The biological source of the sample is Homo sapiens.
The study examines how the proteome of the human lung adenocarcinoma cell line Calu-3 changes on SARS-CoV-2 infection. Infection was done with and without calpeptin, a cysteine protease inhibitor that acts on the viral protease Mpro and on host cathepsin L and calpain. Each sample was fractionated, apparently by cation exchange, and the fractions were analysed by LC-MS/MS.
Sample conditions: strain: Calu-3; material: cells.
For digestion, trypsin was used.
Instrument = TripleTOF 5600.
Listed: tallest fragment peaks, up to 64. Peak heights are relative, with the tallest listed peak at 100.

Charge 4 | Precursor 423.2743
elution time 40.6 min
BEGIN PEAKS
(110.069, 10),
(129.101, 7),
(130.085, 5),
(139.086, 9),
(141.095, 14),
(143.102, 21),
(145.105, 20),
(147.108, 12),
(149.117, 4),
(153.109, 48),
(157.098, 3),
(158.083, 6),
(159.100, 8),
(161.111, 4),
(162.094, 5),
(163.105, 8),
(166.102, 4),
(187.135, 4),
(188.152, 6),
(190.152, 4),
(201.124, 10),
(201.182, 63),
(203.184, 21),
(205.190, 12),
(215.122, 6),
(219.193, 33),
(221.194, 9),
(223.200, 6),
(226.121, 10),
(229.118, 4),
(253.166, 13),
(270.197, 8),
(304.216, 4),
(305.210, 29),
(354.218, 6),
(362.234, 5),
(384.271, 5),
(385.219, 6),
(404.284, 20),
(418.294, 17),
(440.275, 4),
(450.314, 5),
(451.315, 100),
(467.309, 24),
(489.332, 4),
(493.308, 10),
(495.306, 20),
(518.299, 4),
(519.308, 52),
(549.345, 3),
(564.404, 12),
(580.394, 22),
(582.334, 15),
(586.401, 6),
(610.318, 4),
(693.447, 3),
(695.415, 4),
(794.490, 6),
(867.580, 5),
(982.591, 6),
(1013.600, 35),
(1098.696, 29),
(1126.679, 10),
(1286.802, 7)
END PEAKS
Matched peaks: {"451.315": "y(1)", "564.404": "y(2)", "586.401": "y(7)++", "1286.802": "y(8)", "404.284": "b(1)", "519.308": "b(2)", "1013.600": "b(6)", "1126.679": "b(7)", "1098.696": "a(7)", "385.219": "int. DIR", "495.306": "int. IRPQ", "305.210": "tag ion"}
Ranked matches: {"[iTRAQ8plex]-VDIRPQLLK[iTRAQ8plex]": "98%"}
Modifications: an iTRAQ 8-plex tag on the N-terminus and an iTRAQ 8-plex tag on K9
Mass error: -4.8 ppm
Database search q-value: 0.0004
Taxon: Homo sapiens
Order not fixed by the main ion series: I3-Q6